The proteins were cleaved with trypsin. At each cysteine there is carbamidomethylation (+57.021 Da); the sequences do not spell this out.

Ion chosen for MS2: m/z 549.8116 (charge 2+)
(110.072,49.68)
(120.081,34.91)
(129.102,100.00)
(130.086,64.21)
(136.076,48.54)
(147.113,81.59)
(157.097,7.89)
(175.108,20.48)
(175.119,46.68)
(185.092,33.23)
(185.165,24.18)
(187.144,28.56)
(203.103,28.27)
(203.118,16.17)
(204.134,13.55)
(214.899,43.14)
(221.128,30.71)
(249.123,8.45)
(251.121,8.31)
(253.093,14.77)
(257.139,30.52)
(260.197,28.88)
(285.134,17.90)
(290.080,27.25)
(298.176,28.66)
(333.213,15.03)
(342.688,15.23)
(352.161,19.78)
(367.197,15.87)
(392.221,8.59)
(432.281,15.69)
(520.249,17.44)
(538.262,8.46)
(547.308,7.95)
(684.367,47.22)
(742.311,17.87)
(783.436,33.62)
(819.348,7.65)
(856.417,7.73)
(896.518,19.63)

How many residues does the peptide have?
Residue count: 10.

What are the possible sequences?
TTIVHDVSVK
Confidence: confident, 99%

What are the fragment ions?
[(110.072, "immonium H"), (129.102, "y1-H2O"), (130.086, "y1-NH3"), (147.113, "y1"), (175.108, "a2"), (185.092, "b2-H2O"), (203.103, "b2"), (253.093, "internal HD"), (298.176, "b3-H2O"), (333.213, "y3"), (342.688, "y6²⁺"), (352.161, "internal VHD"), (392.221, "y7²⁺"), (432.281, "y4"), (547.308, "y5"), (684.367, "y6"), (783.436, "y7"), (896.518, "y8")]

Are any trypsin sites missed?
Missed sites: 0.

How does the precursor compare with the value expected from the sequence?
From the calculated m/z, 549.8113, an error of +0.5 ppm follows.